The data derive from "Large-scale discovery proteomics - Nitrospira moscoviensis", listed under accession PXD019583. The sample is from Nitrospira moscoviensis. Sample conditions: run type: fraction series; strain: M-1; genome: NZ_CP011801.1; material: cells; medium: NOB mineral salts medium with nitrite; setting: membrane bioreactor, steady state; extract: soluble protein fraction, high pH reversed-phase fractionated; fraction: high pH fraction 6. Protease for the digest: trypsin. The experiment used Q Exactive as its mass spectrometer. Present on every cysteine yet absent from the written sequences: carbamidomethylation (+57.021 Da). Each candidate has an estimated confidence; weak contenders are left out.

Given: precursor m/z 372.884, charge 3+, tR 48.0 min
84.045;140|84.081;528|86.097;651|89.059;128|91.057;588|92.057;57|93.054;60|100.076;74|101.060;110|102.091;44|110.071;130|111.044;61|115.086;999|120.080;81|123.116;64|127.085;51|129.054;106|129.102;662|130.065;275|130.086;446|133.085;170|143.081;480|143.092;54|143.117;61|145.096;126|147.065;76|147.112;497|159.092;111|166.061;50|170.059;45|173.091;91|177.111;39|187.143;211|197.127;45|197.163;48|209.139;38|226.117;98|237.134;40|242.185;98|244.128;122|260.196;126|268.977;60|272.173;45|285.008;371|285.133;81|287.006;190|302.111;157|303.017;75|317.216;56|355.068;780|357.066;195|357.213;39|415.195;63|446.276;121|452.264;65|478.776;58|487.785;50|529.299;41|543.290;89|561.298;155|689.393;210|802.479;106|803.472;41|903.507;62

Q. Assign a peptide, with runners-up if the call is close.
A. AAATLKDWLK
Estimated confidence: 99%

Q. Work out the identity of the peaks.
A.
imm. K-NH3	84.081
imm. L/I	86.097
a2	115.086
y1-H2O	129.102
y1-NH3	130.086
b2	143.081
y1	147.112
imm. W	159.092
internal AAT-H2O	226.117
y2-H2O	242.185
internal AAT	244.128
y2	260.196
internal LKD	357.213
internal DWL	415.195
y3	446.276
y7^2	452.264
y8-H2O^2	478.776
y8^2	487.785
y4-H2O	543.290
y4	561.298
y5	689.393
y6	802.479